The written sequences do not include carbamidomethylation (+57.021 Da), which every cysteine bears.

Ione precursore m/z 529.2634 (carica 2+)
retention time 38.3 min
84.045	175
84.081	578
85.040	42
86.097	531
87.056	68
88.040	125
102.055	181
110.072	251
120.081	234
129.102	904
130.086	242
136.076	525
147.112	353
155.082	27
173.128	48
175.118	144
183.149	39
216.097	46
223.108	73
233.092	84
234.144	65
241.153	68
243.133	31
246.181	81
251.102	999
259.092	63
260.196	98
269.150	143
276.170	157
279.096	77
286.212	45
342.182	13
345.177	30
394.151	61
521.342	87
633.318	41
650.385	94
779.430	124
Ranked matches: {"DYEEFKVK": 0.99}
Monoisotopic mass: 1056.5128 Da | Backbone bonds with an ion: 5 of 7 | Observed mass: 1056.512 Da | Order not shown by the fragments: D1-Y2, F5-K6
Marked peaks: y1 at 147.112, y2 at 246.181, y4 at 521.342, y5 at 650.385, y6 at 779.430, b2 at 279.096, y1-H2O at 129.102, y1-NH3 at 130.086, a1 at 88.040, a2 at 251.102, internal-EE at 259.092, internal-FK at 276.170, imm(E-H2O) at 84.045, imm(K-NH3) at 84.081, imm(E) at 102.055, imm(F) at 120.081, imm(Y) at 136.076

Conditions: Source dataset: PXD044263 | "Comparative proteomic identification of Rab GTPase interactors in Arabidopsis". Material from Arabidopsis thaliana was analysed. Conditions of this sample: strain: Col-0; material: roots; treatment: naphthyl acetic acid; dose: 5 µM; time: 3 days after treatment (17 days growth); medium: 0.3x Murashige and Skoog, 1% sucrose, liquid; extract: anti-GFP co-immunoprecipitation of crosslinked microsomes. Proteins were proteolysed with trypsin. Note that the instrument was Q Exactive.